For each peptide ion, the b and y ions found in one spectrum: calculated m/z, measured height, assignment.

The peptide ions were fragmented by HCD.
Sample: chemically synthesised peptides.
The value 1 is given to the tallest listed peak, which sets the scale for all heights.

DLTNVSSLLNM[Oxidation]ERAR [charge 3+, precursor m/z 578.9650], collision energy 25
753.888 [1.00] [y13++]
745.369 [0.10] [b13++]
703.364 [0.54] [y12++]
646.343 [0.34] [y11++]
596.809 [0.97] [y10++]
553.293 [0.15] [y9++]
543.277 [0.09] [b5]
509.777 [0.02] [y8++]
453.235 [0.03] [y7++]
444.209 [0.05] [b4]
396.693 [0.02] [y6++]
330.166 [0.09] [b3]
229.118 [0.26] [b2]
175.119 [0.01] [y1]

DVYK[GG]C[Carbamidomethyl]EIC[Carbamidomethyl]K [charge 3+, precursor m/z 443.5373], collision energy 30
951.439 [0.15] [y6]
709.301 [1.00] [y5]
557.755 [0.59] [y7++]
549.270 [0.29] [y4]
476.223 [0.27] [y6++]
420.228 [0.32] [y3]
355.154 [0.05] [y5++]
307.143 [0.77] [y2]
275.139 [0.01] [y4++]
215.103 [0.31] [b2]
147.113 [0.27] [y1]

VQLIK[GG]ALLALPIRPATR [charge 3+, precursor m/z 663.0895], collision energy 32
944.596 [0.04] [y16++]
880.561 [1.00] [b7]
824.025 [0.62] [y14++]
810.494 [0.03] [y7]
767.477 [0.93] [b6]
696.440 [0.01] [b5]
646.414 [0.61] [y12++]
610.896 [0.24] [y11++]
554.353 [0.16] [y10++]
497.811 [0.08] [y9++]
462.293 [0.04] [y8++]
454.302 [0.02] [b4]
444.257 [0.02] [y4]
405.751 [0.04] [y7++]
341.218 [0.23] [b3]
228.134 [0.43] [b2]
175.119 [0.04] [y1]

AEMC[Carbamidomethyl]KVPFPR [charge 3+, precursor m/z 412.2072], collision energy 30
903.487 [0.05] [y7]
743.456 [0.12] [y6]
719.321 [0.03] [b6]
615.361 [0.16] [y5]
582.289 [0.02] [y9++]
517.767 [0.05] [y8++]
516.293 [1.00] [y4]
492.158 [0.02] [b4]
452.247 [0.07] [y7++]
419.240 [0.09] [y3]
332.127 [0.03] [b3]
272.172 [0.20] [y2]
258.650 [0.10] [y4++]
201.087 [0.17] [b2]
175.119 [0.10] [y1]

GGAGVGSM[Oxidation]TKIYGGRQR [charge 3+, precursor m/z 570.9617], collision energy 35
849.469 [0.02] [y7]
798.917 [0.03] [y15++]
763.399 [0.22] [y14++]
736.385 [0.05] [y6]
734.888 [0.14] [y13++]
685.354 [1.00] [y12++]
656.843 [0.14] [y11++]
613.327 [0.07] [y10++]
573.322 [0.03] [y5]
539.809 [0.16] [y9++]
489.286 [0.10] [y8++]
425.238 [0.05] [y7++]
368.696 [0.03] [y6++]
342.177 [0.09] [b5]
303.178 [0.03] [y2]
243.109 [0.60] [b4]
186.087 [0.21] [b3]
175.119 [0.09] [y1]
115.050 [0.07] [b2]

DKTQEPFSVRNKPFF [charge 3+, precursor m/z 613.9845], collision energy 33
1141.615 [0.01] [y9]
994.547 [0.09] [y8]
907.515 [0.04] [y7]
808.446 [0.05] [y6]
798.912 [0.46] [y13++]
764.399 [0.01] [b13++]
748.388 [0.14] [y12++]
715.873 [0.07] [b12++]
699.331 [0.03] [b6]
684.359 [0.17] [y11++]
652.345 [0.05] [y5]
619.838 [0.78] [y10++]
594.804 [0.03] [b10++]
571.311 [0.04] [y9++]
538.302 [0.07] [y4]
497.777 [0.05] [y8++]
473.235 [0.07] [b4]
410.207 [0.61] [y3]
350.169 [0.04] [b6++]
345.177 [0.32] [b3]
313.155 [0.28] [y2]
301.643 [0.01] [b5++]
244.129 [1.00] [b2]
166.086 [0.30] [y1]

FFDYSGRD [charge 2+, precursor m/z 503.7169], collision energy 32
859.358 [0.27] [y7]
712.290 [1.00] [y6]
597.263 [0.59] [y5]
434.199 [0.19] [y4]
430.183 [0.01] [y7++]
410.171 [0.07] [b3]
347.167 [0.05] [y3]
295.144 [0.08] [b2]

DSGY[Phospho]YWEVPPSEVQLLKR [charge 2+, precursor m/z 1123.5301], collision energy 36
1580.880 [0.03] [y13]
1394.800 [0.10] [y12]
1265.758 [0.10] [y11]
1166.689 [1.00] [y10]
1080.371 [0.03] [b8]
1069.636 [0.11] [y9]
981.303 [0.08] [b7]
852.260 [0.07] [b6]
756.509 [0.03] [y6]
666.181 [0.08] [b5]
583.848 [0.07] [y10++]
503.117 [0.16] [b4]
260.088 [0.03] [b3]
175.119 [0.05] [y1]

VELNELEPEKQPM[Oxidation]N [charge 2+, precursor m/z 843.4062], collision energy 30
1344.610 [0.04] [y11]
1309.663 [0.24] [b11]
1230.567 [0.07] [y10]
1101.525 [0.18] [y9]
988.440 [0.22] [y8]
859.398 [0.99] [y7]
827.415 [0.12] [b7]
762.345 [0.04] [y6]
698.372 [0.12] [b6]
633.302 [0.11] [y5]
585.288 [0.23] [b5]
505.208 [0.10] [y4]
456.245 [0.09] [b4]
430.203 [0.03] [y7++]
377.149 [1.00] [y3]
342.202 [0.12] [b3]
280.096 [0.10] [y2]
229.118 [0.40] [b2]
133.061 [0.03] [y1]

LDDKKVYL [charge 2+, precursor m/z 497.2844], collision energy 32
880.477 [0.64] [y7]
862.467 [0.21] [b7]
765.451 [0.35] [y6]
699.404 [0.51] [b6]
650.424 [0.22] [y5]
600.335 [0.16] [b5]
522.329 [0.30] [y4]
440.742 [1.00] [y7++]
431.737 [0.35] [b7++]
383.229 [0.82] [y6++]
325.715 [0.18] [y5++]
295.165 [0.58] [y2]
229.118 [0.51] [b2]
132.102 [0.71] [y1]

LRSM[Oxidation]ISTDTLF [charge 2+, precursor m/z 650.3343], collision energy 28
1134.582 [0.31] [b10]
1021.498 [0.90] [b9]
920.451 [0.25] [b8]
805.424 [0.09] [b7]
704.376 [0.16] [b6]
617.344 [0.25] [b5]
567.795 [0.09] [b10++]
511.253 [1.00] [b9++]
504.260 [0.06] [b4]
460.729 [0.14] [b8++]
403.215 [0.03] [b7++]
380.218 [0.02] [y3]
352.692 [0.03] [b6++]
279.170 [0.30] [y2]
270.192 [0.05] [b2]
166.086 [0.44] [y1]

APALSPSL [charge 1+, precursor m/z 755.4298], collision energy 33
684.393 [0.08] [y7]
624.335 [0.04] [b7]
537.303 [0.02] [b6]
516.303 [0.03] [y5]
440.250 [0.68] [b5]
403.219 [0.51] [y4]
353.218 [0.31] [b4]
316.187 [1.00] [y3]
240.134 [0.57] [b3]
219.134 [0.18] [y2]
169.097 [0.42] [b2]

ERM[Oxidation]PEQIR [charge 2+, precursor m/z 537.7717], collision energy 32
900.424 [0.12] [b7]
789.392 [0.16] [y6]
787.340 [0.19] [b6]
659.282 [0.13] [b5]
642.357 [1.00] [y5]
545.304 [0.11] [y4]
473.250 [0.50] [y7++]
433.186 [0.12] [b3]
416.262 [0.24] [y3]
395.200 [0.09] [y6++]
394.174 [0.09] [b6++]
321.682 [0.22] [y5++]
288.203 [0.06] [y2]
286.151 [0.23] [b2]
175.119 [0.69] [y1]

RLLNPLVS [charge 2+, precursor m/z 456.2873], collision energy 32
806.525 [0.02] [b7]
707.456 [0.31] [b6]
594.372 [0.02] [b5]
497.319 [1.00] [b4]
383.277 [0.02] [b3]
297.690 [0.05] [b5++]
270.192 [0.01] [b2]
249.163 [0.04] [b4++]
205.118 [0.05] [y2]
106.050 [0.01] [y1]